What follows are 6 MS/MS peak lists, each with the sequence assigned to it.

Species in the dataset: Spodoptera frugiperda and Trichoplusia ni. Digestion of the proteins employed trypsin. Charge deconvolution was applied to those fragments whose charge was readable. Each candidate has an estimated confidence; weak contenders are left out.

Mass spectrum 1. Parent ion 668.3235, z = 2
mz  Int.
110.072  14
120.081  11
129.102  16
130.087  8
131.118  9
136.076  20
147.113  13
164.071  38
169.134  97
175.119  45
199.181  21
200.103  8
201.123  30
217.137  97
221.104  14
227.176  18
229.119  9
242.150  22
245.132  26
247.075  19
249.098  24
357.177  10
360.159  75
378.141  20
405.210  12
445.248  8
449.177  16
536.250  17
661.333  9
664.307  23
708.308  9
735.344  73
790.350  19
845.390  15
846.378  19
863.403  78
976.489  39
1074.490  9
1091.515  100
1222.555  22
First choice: IMDIQAQMTER [0.99]
Modifications: none
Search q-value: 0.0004
Observed mass: 1334.632 Da
Order taken from the database: T9-E10
Peak labels:
y1+ 175.119
y3+ 405.210
y4+ 536.250
y5+ 664.307
y6+ 735.344
y7+ 863.403
y8+ 976.489
y9+ 1091.515
y10+ 1222.555
b2+ 245.132
b3+ 360.159
y7-H2O+ 845.390
y7-NH3+ 846.378
y9-NH3+ 1074.490
a2+ 217.137
internal-QA 200.103
internal-DI-CO 201.123
internal-DI 229.119
internal-IQ 242.150
internal-MD 247.075
internal-DIQ 357.177

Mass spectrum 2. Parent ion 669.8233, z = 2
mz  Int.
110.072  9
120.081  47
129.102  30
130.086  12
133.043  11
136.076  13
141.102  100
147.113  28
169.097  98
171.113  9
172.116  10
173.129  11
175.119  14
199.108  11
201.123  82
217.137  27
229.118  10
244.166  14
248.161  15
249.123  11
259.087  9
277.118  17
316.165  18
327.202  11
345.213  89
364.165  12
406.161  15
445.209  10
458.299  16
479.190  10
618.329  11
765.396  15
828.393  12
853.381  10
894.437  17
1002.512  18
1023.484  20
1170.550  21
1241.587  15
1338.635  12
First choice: (ac)-MASLEFDWIGK [0.90]
Modifications: acetylation on the N-terminus
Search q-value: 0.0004
Observed mass: 1337.632 Da
Order taken from the database: M1-L4, D7-G10
Peak labels:
y1+ 147.113
y5+ 618.329
y6+ 765.396
y7+ 894.437
b4+ 445.209
y1-H2O+ 129.102
y1-NH3+ 130.086
p+ 1338.635
imm. F 120.081
Likely interfering peptide: PAFEEFC(cam)LPTK, 2+, precursor 669.82. Ions: b2+ 169.097, y2+ 248.161, b3+ 316.165, y3+ 345.213, y4+ 458.299, y8+ 1023.484, y9+ 1170.550, y10+ 1241.587

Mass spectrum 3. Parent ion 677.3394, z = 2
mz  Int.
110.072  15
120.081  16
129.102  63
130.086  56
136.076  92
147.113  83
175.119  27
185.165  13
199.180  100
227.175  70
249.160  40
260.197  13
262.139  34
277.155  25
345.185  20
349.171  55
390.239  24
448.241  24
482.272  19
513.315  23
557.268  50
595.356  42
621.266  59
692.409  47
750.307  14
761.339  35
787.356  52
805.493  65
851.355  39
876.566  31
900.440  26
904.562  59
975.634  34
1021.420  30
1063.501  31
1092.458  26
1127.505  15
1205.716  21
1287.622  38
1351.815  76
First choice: LIYLTEPDM(ox)SR [0.99]
Modifications: oxidation on M9
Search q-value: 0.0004
Observed mass: 1352.664 Da
Order taken from the database: P7-S10
Peak labels:
y1+ 175.119
y5+ 621.266
y6+ 750.307
y7+ 851.355
y9+ 1127.505
b2+ 227.175
b3+ 390.239
y3-CH4SO+ 345.185
y5-CH4SO+ 557.268
y7-CH4SO+ 787.356
y8-CH4SO+ 900.440
y9-CH4SO+ 1063.501
a2+ 199.180
imm. Y 136.076

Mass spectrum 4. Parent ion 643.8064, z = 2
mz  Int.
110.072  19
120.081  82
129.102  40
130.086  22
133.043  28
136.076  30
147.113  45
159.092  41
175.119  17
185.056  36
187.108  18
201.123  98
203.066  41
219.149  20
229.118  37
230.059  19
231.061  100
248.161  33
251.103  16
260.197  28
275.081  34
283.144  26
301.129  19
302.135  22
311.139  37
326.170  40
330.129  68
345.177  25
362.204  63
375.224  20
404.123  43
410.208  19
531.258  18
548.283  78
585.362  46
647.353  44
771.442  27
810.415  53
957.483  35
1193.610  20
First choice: DDVFYVWNTK [0.99]
Modifications: none
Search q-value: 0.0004
Observed mass: 1285.598 Da
Order taken from the database: none
Peak labels:
y1+ 147.113
y2+ 248.161
y3+ 362.204
y4+ 548.283
y5+ 647.353
y6+ 810.415
y7+ 957.483
b2+ 231.061
b3+ 330.129
y1-H2O+ 129.102
y1-NH3+ 130.086
y3-NH3+ 345.177
y4-NH3+ 531.258
a2+ 203.066
a3+ 302.135
internal-FY-CO 283.144
internal-WN 301.129
internal-FY 311.139
internal-VFY 410.208
imm. F 120.081
imm. Y 136.076
imm. W 159.092

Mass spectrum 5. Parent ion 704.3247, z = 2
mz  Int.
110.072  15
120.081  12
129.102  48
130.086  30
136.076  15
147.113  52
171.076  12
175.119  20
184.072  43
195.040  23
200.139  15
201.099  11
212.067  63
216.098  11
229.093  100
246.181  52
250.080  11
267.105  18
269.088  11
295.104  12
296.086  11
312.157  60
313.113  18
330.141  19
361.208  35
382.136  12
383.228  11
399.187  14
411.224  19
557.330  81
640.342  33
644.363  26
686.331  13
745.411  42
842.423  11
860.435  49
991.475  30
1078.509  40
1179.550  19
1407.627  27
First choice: NNTSMDTSPVDVK [0.99]
Modifications: none
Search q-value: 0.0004
Observed mass: 1406.635 Da
Order taken from the database: P9-V10
Peak labels:
y1+ 147.113
y2+ 246.181
y3+ 361.208
y5+ 557.330
y6+ 644.363
y7+ 745.411
y8+ 860.435
y9+ 991.475
y10+ 1078.509
y11+ 1179.550
b2+ 229.093
b3+ 330.141
y1-H2O+ 129.102
y1-NH3+ 130.086
y8-H2O+ 842.423
b2-NH3+ 212.067
b3-NH3+ 313.113
a2+ 201.099
internal-NT 216.098
internal-PVD 312.157
internal-SPVD 399.187
internal-PVDV 411.224

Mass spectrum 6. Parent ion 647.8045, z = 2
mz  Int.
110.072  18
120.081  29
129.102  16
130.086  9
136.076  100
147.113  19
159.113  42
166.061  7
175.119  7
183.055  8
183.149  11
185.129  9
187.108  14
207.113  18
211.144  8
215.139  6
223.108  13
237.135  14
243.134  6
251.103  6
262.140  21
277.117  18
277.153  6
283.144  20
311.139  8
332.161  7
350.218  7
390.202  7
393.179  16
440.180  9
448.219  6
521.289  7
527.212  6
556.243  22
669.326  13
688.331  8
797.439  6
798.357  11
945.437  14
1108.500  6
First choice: VSYFEIYMDK [0.99]
Modifications: none
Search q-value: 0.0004
Observed mass: 1293.594 Da
Order taken from the database: V1-S2, F4-E5
Peak labels:
y1+ 147.113
y2+ 262.140
y3+ 393.179
y4+ 556.243
y5+ 669.326
y7+ 945.437
y8+ 1108.500
b2+ 187.108
y1-H2O+ 129.102
y1-NH3+ 130.086
b3-H2O+ 332.161
a2+ 159.113
internal-EI-CO 215.139
internal-SY-CO 223.108
internal-EI 243.134
internal-SY 251.103
internal-FE 277.117
internal-IY 277.153
internal-YF-CO 283.144
internal-YF 311.139
internal-FEI 390.202
internal-YFE 440.180
internal-SYFE 527.212
imm. F 120.081
imm. Y 136.076